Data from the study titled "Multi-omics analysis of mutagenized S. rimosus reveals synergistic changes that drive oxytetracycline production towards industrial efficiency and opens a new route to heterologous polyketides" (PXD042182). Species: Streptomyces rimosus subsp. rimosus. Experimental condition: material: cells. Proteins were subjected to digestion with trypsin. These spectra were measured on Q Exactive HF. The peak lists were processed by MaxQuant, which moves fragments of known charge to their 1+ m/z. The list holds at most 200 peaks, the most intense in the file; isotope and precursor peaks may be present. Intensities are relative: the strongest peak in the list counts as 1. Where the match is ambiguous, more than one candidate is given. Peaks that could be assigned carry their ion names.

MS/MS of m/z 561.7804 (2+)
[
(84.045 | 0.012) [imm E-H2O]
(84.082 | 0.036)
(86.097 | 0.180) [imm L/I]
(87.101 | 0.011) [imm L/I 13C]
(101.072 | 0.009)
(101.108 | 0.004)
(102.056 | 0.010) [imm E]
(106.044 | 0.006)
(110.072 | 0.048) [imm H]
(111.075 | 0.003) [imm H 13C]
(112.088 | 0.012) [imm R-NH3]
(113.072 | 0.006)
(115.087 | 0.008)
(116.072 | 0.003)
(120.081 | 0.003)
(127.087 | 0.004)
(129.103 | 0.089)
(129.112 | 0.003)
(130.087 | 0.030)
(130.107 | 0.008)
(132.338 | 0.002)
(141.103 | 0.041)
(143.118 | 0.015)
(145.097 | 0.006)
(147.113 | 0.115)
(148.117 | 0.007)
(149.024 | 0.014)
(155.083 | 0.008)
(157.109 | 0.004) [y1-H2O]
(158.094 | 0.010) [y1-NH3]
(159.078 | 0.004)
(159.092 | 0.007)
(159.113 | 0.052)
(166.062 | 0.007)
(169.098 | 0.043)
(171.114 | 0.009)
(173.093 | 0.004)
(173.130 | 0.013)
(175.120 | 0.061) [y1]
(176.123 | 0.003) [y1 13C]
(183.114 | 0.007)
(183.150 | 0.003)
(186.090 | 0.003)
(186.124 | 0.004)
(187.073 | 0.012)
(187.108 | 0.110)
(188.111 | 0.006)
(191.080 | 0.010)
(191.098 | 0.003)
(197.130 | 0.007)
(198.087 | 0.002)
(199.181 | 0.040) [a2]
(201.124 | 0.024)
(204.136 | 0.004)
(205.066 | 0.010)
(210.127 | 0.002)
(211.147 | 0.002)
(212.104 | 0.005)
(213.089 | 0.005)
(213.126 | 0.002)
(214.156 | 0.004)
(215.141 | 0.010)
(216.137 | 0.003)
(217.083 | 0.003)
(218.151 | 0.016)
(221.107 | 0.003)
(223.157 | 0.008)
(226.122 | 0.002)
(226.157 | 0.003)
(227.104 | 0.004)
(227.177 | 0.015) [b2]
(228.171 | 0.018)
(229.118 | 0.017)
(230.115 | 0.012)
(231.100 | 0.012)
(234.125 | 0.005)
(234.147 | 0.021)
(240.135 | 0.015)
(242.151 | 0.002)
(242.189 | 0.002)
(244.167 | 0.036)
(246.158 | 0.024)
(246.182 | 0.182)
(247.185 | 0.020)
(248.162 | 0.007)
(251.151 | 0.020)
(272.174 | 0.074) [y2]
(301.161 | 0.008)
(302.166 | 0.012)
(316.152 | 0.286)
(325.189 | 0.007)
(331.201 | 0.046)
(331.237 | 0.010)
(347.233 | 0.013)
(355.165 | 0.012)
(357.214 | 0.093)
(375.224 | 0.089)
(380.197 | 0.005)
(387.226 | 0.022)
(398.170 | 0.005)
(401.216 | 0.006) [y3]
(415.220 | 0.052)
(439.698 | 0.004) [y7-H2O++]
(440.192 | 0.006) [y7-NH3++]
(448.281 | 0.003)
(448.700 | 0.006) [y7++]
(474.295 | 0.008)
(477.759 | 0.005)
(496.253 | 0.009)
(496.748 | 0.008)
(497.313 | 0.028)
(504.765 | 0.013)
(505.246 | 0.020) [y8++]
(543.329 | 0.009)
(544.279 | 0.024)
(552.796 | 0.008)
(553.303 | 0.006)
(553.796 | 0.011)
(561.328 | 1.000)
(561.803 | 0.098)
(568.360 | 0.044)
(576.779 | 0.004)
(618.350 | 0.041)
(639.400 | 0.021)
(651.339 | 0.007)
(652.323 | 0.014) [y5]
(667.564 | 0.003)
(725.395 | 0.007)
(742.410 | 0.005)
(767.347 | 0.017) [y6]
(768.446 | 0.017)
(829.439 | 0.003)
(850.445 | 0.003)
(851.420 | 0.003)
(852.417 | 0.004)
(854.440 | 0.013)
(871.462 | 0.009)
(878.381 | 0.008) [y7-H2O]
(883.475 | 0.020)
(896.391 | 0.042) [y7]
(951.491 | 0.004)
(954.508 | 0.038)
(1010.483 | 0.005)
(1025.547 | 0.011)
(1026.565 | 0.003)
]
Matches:
1) LLEDNHEPR [0.99]
Mods: none
Calculated monoisotopic mass: 1121.5465 Da
Share of listed intensity explained: 15%
Bond coverage: 7 of 8
Protein match: Ski2-like helicase (SRIMR7_04570, A0ABY3YTS5)
Location: 454-462
Precursor neutral mass: 1121.546 Da
Stretches of unproven order: N5-H6